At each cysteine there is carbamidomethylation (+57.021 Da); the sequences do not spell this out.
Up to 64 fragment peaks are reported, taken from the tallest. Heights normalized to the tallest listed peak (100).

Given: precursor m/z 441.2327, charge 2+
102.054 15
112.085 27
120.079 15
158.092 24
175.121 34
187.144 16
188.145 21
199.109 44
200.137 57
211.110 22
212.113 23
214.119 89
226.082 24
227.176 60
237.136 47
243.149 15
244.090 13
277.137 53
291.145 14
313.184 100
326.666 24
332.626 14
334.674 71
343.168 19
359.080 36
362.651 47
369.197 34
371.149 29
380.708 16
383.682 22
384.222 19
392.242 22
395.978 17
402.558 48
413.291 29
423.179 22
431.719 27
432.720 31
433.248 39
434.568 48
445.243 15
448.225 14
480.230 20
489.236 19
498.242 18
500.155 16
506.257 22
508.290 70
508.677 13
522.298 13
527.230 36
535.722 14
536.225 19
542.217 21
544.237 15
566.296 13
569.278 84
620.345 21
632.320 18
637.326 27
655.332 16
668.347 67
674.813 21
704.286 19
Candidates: {"(carb)-GLVAEGHR": 0.85, "something unlisted": 0.15}
Modified residues: carbamylation on the N-terminus; Elemental formula: C36H60N14O12; Mass error: -0.8 ppm; Cleavages seen: 5 of 7; Source protein: Vinculin (VCL, P18206); Species: Homo sapiens; Precursor neutral mass: 880.451 Da
Peak labels: y1 at 175.121; y3 at 369.197; y4 at 498.242; y5 at 569.278; y6 at 668.347; y6^2 at 334.674; b2 at 214.119; b3 at 313.184; b4 at 384.222; y1-17 at 158.092; y4-18 at 480.230; precursor-17^2 at 432.720; imm(E) at 102.054; imm(R-17) at 112.085

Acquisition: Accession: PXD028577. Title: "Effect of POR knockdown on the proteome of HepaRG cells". Species: Homo sapiens. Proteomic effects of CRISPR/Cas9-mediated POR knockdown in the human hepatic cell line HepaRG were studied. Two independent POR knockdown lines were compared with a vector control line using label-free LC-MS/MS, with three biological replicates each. Experimental condition: strain: HepaRG; material: differentiated HepaRG cells; genotype: vector control. Proteins were digested with trypsin. MS/MS acquired on 6550 iFunnel Q-TOF LC/MS.